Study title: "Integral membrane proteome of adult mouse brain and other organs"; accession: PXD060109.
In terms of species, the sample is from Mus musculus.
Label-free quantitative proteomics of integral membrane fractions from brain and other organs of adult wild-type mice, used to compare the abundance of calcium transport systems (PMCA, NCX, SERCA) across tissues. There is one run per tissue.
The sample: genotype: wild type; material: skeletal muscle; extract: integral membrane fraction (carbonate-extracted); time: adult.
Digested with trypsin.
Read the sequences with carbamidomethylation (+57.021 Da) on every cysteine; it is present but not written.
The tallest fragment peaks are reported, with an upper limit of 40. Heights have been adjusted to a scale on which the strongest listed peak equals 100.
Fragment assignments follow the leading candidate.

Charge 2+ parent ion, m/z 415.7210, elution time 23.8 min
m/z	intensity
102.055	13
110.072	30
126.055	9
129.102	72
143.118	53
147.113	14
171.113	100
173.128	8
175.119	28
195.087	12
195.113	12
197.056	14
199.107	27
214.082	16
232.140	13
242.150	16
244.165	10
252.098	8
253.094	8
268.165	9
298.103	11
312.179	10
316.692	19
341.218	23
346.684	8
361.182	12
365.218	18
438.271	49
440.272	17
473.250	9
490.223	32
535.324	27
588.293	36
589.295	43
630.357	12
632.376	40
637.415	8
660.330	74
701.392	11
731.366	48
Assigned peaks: 175.12 [y1 +R], 232.14 [y2 +G], 361.18 [y3 +E], 490.22 [y4 +E], 589.30 [y5 +V], 660.33 [y6 +A], 731.37 [y7 +A], 171.11 [b2 +VA], 242.15 [b3 +A], 341.22 [b4 +V], 143.12 [a2], 102.06 [imm. E]
Assignment: VAAVEEGR, almost certain, 99%
Calculated monoisotopic mass: 829.4294 Da
Mass error: -2.3 ppm
Order not shown by the fragments: none